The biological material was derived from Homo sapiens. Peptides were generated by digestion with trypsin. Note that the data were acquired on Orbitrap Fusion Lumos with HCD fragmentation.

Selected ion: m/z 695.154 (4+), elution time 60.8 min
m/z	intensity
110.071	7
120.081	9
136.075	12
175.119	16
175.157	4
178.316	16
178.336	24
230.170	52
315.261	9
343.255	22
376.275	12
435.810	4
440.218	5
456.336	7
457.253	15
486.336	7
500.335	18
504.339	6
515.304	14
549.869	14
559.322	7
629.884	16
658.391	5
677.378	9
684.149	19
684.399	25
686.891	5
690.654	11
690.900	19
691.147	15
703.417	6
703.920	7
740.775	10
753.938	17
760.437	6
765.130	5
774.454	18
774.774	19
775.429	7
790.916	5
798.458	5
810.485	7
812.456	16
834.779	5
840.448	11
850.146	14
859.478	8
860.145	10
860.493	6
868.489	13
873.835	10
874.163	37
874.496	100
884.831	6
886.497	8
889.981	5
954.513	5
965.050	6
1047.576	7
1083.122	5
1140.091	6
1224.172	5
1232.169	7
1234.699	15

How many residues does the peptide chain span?
Peptide length = 18 residues.

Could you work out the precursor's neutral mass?
The calculation (m/z − 1.00728) × 4 returns 2776.587 Da.

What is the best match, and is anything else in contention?
[TMT6plex]-LIGK[TMT6plex]EVC[Carbamidomethyl]FTIENK[TMT6plex]TPQGR
How sure: 99%

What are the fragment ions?
120.081: imm. F
175.119: y1
230.170: tag ion
315.261: a1
343.255: b1
435.810: b4++
456.336: b2
457.253: y4
500.335: b5++
515.304: y7++
549.869: b6++
629.884: b7++
686.891: y10++
690.654: prec-H2O++++
690.900: prec-NH3++++
691.147: prec-NH3++++ 13C
703.417: b8++
703.920: b8++ 13C
740.775: b13+++
753.938: b9++
774.454: b14+++
810.485: b10++
812.456: y17+++
840.448: y12++
889.981: y13++